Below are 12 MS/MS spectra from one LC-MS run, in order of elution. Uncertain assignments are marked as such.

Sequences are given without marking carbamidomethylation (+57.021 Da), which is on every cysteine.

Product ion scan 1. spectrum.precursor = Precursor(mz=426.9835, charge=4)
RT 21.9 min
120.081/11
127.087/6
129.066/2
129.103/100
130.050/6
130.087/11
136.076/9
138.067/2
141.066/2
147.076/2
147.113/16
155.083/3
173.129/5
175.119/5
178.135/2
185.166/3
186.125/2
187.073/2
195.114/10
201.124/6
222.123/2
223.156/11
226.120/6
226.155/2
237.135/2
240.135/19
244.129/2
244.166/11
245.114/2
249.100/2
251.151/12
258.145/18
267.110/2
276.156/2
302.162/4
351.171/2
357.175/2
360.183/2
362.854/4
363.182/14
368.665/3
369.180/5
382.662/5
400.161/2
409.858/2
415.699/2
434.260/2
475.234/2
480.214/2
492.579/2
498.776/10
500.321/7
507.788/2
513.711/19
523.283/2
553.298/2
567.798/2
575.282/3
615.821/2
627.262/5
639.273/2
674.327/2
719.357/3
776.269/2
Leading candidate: unidentified

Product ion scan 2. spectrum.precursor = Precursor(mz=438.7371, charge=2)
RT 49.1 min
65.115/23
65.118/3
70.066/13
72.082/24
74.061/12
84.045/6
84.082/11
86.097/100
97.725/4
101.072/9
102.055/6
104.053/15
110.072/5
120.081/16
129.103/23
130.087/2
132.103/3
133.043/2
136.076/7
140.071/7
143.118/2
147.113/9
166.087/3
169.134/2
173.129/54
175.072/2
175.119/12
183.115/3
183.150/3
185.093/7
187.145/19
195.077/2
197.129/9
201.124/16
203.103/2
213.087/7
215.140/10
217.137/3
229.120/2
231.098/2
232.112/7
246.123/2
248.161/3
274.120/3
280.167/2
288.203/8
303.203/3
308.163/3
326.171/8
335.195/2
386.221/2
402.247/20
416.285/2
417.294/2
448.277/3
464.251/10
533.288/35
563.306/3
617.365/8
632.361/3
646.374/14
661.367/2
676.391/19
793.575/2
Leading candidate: ETIMNIR [medium, 80%]
Peak labels:
mz,ion
86.097,imm L/I
533.288,y4
402.247,y3
104.053,imm M
646.374,y5
74.061,imm T
175.119,y1
326.171,b3-H2O
288.203,y2
213.087,b2-H2O
84.045,imm E-H2O
102.055,a1
231.098,b2
203.103,a2

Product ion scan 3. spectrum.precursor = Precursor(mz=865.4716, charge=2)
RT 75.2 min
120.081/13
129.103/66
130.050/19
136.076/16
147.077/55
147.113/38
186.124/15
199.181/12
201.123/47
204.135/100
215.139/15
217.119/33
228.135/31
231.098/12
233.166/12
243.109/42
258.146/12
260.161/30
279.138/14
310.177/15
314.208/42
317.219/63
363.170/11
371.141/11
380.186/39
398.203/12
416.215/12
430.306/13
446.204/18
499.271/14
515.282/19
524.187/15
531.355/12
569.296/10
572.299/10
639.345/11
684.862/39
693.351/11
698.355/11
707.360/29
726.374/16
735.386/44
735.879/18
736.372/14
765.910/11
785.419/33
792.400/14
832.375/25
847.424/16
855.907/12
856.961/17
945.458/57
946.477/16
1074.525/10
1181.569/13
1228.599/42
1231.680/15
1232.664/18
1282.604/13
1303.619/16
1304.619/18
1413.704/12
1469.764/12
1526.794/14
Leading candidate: no reliable match

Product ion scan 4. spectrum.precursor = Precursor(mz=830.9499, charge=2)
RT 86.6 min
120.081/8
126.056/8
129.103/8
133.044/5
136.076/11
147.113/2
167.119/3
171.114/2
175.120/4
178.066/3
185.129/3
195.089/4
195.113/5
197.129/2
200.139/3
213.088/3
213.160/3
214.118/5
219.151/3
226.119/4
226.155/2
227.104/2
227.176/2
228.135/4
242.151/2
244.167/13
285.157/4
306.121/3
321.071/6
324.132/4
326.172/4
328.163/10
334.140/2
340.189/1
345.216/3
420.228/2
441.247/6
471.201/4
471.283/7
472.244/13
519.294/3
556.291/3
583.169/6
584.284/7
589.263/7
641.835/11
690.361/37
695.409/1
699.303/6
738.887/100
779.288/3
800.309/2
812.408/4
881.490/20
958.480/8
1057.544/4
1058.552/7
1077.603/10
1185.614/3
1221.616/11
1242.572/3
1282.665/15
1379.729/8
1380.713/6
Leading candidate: LAPPPGAVGGGMSPLSPR [fairly high, 90%]
Calculated mass: 1659.8767 Da
Peak labels:
mz,ion
738.887,y16++
690.361,y15++
1282.665,y14
641.835,y14++
958.480,y10
1379.729,y15
214.118,internal VGG
195.113,internal PP
228.135,internal GAV
1057.544,y11
175.120,y1
226.119,internal PGA
285.157,internal GAVG
167.119,b2-H2O
519.294,internal PPPGAV
1185.614,y13
185.129,b2
420.228,internal PPPGA
171.114,internal AV

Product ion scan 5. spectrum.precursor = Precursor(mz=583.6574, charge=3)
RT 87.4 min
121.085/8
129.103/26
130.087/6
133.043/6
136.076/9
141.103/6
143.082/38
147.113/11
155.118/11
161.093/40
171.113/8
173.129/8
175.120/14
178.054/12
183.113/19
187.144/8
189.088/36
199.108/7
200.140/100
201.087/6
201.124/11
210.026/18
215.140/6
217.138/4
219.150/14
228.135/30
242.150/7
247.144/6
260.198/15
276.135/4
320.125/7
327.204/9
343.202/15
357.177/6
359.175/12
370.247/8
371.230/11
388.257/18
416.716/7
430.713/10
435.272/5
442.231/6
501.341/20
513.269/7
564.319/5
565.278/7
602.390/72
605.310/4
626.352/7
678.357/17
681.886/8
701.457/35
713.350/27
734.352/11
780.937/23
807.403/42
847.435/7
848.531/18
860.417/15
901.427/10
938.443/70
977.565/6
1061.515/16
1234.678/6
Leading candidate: no peptide assigned

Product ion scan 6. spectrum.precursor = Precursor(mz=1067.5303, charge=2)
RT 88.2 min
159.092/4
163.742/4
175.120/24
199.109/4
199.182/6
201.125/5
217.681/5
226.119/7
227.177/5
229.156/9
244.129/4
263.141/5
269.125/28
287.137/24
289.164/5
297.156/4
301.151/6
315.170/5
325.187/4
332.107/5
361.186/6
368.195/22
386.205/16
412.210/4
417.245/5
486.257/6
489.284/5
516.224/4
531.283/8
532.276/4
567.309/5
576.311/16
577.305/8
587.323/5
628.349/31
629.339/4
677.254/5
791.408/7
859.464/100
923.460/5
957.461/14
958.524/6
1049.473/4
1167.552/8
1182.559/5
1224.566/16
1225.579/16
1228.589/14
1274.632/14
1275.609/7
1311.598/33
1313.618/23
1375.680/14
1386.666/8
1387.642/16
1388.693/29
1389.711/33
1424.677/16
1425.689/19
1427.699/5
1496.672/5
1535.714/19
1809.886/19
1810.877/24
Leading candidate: LLSEGVCTSDNVPSVSSINR [high, 99%]
Calculated mass: 2133.0372 Da
Peak labels:
mz,ion
859.464,y8
175.120,y1
1535.714,y14
576.311,y5
1274.632,y12
1375.680,y13
1275.609,b12
958.524,y9
199.182,a2
489.284,y4
289.164,y2
227.177,b2

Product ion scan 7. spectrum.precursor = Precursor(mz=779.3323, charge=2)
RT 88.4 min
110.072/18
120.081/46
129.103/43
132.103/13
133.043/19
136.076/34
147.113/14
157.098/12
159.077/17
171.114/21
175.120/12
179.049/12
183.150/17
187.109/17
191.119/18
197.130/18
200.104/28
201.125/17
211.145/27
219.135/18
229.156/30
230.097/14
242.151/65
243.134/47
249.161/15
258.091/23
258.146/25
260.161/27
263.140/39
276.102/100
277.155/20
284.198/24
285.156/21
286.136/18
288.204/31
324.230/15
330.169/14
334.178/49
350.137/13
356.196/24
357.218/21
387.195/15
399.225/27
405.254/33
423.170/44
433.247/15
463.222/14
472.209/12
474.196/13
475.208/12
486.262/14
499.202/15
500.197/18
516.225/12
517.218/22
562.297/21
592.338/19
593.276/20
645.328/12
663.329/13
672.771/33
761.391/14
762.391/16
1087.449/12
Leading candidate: unassigned

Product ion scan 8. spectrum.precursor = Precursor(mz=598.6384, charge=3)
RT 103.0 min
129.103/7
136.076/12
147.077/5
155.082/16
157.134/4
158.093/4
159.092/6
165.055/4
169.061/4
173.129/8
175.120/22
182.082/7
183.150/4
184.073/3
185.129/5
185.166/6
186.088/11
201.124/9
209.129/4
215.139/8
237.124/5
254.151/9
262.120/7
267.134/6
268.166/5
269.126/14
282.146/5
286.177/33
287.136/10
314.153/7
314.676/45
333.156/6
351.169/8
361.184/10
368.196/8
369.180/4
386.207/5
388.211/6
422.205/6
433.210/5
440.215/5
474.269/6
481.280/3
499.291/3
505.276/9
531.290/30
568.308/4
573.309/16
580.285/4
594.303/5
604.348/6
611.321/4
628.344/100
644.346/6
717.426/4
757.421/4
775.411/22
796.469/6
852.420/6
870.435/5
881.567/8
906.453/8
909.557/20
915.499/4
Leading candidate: no reliable match

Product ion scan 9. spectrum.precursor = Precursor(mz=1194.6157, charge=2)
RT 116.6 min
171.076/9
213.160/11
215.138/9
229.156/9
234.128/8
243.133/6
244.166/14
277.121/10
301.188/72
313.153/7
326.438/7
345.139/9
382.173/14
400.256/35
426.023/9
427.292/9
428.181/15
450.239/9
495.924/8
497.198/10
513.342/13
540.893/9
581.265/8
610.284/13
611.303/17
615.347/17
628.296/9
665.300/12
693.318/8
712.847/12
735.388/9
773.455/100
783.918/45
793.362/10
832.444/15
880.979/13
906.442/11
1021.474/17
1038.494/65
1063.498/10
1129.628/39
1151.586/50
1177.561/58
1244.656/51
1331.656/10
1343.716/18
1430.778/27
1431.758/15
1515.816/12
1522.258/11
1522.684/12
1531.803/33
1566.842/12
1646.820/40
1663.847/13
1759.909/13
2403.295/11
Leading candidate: not identified

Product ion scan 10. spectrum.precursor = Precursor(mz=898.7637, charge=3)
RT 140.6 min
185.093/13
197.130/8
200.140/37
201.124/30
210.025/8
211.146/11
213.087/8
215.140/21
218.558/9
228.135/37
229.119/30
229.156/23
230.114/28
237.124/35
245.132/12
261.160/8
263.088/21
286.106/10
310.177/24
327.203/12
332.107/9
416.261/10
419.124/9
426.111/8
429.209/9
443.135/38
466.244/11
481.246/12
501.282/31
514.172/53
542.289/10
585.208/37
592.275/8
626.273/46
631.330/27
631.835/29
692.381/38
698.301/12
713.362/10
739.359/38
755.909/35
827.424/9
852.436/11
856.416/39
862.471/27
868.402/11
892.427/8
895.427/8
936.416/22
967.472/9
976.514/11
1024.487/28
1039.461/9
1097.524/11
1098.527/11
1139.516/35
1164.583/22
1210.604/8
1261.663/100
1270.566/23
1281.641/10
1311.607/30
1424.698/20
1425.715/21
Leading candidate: DTSLTIEHGVEELMDGDIICYQR [fairly high, 90%]
Calculated mass: 2693.2313 Da
Peak labels:
mz,ion
626.273,y4
739.359,y5
1139.516,y9
1311.607,b12
1024.487,y8
631.330,b6
1270.566,y10
1424.698,b13
852.436,y6
466.244,y3
286.106,b3-H2O
419.124,internal MDGD
967.472,y7

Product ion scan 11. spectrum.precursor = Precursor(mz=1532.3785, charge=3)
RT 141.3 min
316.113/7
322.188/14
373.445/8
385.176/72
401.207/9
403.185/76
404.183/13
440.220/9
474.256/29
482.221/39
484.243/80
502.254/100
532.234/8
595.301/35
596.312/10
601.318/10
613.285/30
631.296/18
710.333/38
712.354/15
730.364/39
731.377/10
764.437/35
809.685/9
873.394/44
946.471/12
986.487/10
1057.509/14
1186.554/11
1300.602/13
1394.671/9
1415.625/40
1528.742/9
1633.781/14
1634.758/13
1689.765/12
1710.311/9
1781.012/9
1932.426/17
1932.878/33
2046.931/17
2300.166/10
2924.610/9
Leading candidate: unidentified

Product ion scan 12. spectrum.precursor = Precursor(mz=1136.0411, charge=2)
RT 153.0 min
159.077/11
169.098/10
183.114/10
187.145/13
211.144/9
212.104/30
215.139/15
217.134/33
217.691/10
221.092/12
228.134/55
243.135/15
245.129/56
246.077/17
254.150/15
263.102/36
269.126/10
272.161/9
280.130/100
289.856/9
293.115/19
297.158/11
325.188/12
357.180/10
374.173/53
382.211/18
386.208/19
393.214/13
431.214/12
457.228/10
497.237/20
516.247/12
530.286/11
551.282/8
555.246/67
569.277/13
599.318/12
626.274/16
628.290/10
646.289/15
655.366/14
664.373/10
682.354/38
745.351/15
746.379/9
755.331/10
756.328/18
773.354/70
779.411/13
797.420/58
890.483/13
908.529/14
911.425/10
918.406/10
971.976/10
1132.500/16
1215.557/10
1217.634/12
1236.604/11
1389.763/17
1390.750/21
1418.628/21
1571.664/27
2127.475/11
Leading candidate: unknown

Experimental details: Material from Nematostella vectensis was analysed. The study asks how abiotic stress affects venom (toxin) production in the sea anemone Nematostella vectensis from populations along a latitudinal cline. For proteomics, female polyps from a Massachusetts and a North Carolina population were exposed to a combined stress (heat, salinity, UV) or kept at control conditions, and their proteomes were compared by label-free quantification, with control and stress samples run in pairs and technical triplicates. Three female polyps per tube frozen in liquid nitrogen, lysed in 8 M urea/400 mM ammonium bicarbonate, centrifuged, BCA assay; 10 µg protein analysed by LC-MS/MS on Q Exactive Plus, label-free quantification, technical triplicates. Protease used: trypsin. Ions fragmented via HCD.